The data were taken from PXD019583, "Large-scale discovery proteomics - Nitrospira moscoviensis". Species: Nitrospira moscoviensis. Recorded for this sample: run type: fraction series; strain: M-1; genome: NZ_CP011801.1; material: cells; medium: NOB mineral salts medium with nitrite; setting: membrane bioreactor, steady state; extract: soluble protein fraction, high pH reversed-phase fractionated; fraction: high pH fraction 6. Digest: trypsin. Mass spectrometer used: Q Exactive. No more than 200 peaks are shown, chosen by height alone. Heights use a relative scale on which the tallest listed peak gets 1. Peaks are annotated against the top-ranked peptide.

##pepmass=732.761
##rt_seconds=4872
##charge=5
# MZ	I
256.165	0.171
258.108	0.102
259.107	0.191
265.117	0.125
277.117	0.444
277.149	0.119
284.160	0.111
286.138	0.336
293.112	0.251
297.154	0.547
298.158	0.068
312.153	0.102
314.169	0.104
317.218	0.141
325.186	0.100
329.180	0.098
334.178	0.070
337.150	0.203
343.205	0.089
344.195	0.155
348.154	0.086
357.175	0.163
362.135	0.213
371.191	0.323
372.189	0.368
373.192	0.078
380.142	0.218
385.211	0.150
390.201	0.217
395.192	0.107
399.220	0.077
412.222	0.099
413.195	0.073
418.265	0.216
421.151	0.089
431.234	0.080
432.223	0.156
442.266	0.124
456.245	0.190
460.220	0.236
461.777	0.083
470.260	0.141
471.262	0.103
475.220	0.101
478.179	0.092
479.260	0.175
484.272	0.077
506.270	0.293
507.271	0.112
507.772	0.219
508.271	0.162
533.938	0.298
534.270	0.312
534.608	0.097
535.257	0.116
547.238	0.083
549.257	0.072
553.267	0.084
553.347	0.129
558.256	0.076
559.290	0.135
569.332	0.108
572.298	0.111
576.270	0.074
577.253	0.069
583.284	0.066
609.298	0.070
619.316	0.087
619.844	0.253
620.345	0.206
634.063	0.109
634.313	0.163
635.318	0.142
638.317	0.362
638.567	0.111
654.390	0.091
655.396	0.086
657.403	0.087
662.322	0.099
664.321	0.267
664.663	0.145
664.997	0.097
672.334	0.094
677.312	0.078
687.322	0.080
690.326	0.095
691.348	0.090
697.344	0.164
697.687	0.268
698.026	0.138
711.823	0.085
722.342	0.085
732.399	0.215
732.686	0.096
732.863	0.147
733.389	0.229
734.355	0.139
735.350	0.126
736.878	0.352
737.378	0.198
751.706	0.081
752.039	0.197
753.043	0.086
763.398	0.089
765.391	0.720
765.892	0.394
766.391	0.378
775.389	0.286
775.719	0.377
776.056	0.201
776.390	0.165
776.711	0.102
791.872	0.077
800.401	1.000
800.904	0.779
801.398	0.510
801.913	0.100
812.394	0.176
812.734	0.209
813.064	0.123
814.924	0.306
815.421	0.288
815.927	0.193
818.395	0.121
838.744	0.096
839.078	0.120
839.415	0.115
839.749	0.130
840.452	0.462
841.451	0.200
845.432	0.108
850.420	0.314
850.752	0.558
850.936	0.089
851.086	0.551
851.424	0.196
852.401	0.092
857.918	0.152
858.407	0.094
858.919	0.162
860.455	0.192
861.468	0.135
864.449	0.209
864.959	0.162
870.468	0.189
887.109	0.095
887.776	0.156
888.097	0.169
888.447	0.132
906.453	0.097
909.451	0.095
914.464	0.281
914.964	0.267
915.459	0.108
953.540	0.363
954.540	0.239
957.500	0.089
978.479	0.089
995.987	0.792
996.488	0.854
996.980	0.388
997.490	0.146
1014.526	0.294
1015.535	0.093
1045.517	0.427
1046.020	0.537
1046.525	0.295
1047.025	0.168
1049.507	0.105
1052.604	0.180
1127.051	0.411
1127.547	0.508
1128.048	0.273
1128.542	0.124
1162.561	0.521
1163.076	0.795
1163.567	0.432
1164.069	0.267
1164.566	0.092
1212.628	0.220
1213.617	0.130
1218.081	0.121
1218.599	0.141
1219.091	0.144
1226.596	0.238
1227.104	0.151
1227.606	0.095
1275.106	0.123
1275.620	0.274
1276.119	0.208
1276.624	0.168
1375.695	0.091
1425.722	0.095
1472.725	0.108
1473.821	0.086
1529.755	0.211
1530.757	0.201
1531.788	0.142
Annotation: 259.107 b2-18; 277.117 b2; 297.154 internal PQA; 298.158 internal PQA 13C; 343.205 y3; 362.135 internal YES-18; 372.189 b3-18; 373.192 b3-18 13C; 380.142 internal YES; 390.201 b3; 460.220 internal PQAY; 470.260 y8-18(2+); 479.260 y8(2+); 506.270 y4; 507.271 y4 13C; 507.772 y9(2+); 508.271 y9(2+) 13C; 533.938 y13(3+); 534.270 y13(3+) 13C; 534.608 y13(3+) 13C2; 535.257 b4-18; 553.267 b4; 572.298 y10(2+); 664.321 y16(3+); 697.344 y17(3+); 722.342 internal PQAYVY; 751.706 y18(3+); 752.039 y18(3+) 13C; 763.398 y6; 775.389 y19(3+); 775.719 y19(3+) 13C; 776.056 y19(3+) 13C2; 776.390 y19(3+) 13C3; 800.401 y13(2+); 800.904 y13(2+) 13C; 850.420 y21(3+); 850.752 y21(3+) 13C; 851.086 y21(3+) 13C2; 851.424 y21(3+) 13C3; 857.918 y14(2+); 860.455 y7; 914.464 y15(2+); 914.964 y15(2+) 13C; 915.459 y15(2+) 13C2; 957.500 y8; 995.987 y16(2+); 996.488 y16(2+) 13C; 1014.526 y9; 1015.535 y9 13C; 1045.517 y17(2+); 1046.020 y17(2+) 13C; 1046.525 y17(2+) 13C2; 1047.025 y17(2+) 13C3; 1127.051 y18(2+); 1127.547 y18(2+) 13C; 1128.048 y18(2+) 13C2; 1128.542 y18(2+) 13C3; 1162.561 y19(2+); 1218.081 y20-17(2+); 1226.596 y20(2+); 1227.104 y20(2+) 13C; 1227.606 y20(2+) 13C2; 1275.106 y21(2+)
Plausible peptides: {"EFIYESLTQPQAYVYLDYRHEGPPKEYPAR": "confident"}
Mods: none; Chemical formula: C170H243N41O50; Matched intensity: 44%; Bond coverage: 19 of 29; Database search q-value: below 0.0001; Species: Nitrospira moscoviensis; Observed mass: 3658.769 Da